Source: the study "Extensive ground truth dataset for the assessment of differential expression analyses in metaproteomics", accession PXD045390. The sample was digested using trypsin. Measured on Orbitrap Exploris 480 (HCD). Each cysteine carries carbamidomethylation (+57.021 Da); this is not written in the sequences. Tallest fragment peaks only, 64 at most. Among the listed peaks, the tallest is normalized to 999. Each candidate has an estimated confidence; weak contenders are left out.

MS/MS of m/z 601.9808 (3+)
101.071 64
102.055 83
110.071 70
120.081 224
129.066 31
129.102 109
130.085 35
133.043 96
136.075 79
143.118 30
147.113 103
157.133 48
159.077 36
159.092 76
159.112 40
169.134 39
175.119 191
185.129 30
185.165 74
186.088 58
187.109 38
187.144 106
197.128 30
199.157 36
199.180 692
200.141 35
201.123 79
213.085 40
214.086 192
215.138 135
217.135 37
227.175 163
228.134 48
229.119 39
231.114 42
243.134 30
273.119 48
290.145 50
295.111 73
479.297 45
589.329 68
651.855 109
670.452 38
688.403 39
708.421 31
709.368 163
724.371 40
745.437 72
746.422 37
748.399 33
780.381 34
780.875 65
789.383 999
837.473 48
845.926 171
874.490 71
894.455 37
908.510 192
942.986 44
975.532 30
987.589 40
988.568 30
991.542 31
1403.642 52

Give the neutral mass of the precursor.
Neutral mass = 3 × (m/z − 1.00728) = 1802.921 Da.

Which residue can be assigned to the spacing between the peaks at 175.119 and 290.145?
The step is 115.026; aspartate (D) has residue mass 115.027 and matches it.

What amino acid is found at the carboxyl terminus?
Arginine, symbol R.

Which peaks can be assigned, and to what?
175.119: y1 +R, 290.145: y2 +D, 589.329: y5 +SLV, 688.403: y6 +V, 479.297: y8^2 +RI, 651.855: y11^2 +ETD, 709.368: y12^2 +D, 789.383: y13^2 +C, 845.926: y14^2 +I, 227.175: b2 +LI, 273.119: y2-NH3, 780.381: y13-H2O^2, 780.875: y13-NH3^2, 199.180: a2, 159.112: VS-CO internal, 187.109: VS internal, 201.123: SL internal, 102.055: imm(E), 133.043: imm(C(cam))

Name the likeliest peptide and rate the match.
LICDETDRIVSLVDR (almost certain, 99%)